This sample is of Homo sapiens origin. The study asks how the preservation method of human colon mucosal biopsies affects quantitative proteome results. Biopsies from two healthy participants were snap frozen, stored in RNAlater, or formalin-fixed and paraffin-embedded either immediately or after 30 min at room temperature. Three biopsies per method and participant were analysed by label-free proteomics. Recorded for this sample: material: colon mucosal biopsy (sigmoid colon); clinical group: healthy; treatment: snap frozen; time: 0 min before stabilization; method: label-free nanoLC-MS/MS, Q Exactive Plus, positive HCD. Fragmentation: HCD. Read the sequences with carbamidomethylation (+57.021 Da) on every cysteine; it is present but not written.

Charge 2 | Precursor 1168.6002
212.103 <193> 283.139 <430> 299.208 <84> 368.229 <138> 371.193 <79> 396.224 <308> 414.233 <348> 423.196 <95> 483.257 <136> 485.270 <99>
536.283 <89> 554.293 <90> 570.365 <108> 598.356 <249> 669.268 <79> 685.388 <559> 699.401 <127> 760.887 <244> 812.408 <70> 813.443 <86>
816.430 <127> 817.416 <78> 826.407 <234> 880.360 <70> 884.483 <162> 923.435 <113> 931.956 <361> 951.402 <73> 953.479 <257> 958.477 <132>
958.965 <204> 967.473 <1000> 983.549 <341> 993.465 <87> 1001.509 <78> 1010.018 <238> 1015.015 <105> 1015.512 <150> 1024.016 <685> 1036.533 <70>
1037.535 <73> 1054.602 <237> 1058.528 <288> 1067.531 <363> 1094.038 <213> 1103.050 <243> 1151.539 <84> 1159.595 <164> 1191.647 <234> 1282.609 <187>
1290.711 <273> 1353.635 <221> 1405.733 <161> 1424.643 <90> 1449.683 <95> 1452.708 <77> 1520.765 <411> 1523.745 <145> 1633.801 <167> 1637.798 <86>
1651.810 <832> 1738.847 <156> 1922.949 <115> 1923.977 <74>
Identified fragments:
685.388  y7
816.430  y8
1282.609  y12
1353.635  y13
1452.708  y14
1523.745  y15
1637.798  y16
1738.847  y17
1922.949  y19
299.208  b3
414.233  b4
485.270  b5
598.356  b6
699.401  b7
813.443  b8
884.483  b9
983.549  b10
1191.647  b12
1290.711  b13
1405.733  b14
1520.765  b15
760.887  b15²⁺
1651.810  b16
826.407  b16²⁺
931.956  b18²⁺
967.473  b19²⁺
1024.016  b20²⁺
1067.531  b21²⁺
1103.050  b22²⁺
953.479  y19-NH3²⁺
396.224  b4-H2O
1633.801  b16-H2O
923.435  b18-NH3²⁺
958.477  b19-H2O²⁺
958.965  b19-NH3²⁺
1015.015  b20-H2O²⁺
1015.512  b20-NH3²⁺
1058.528  b21-H2O²⁺
1094.038  b22-H2O²⁺
1159.595  precursor-H2O²⁺
212.103  internal PN
283.139  internal PNA
371.193  internal ADAL
423.196  internal AHVD
483.257  internal PNALS
554.293  internal PNALSA
Rank 1: KVADALTNAVAHVDDMPNALSAL, probability 99%
Modified residues: none | Elemental formula: C100H166N28O34S | Theoretical neutral mass: 2335.1842 Da | Precursor mass error: +0.7 ppm | Explained intensity: 86% | Protein: Hemoglobin subunit alpha (HBA1, P69905) | Observed mass: 2335.186 Da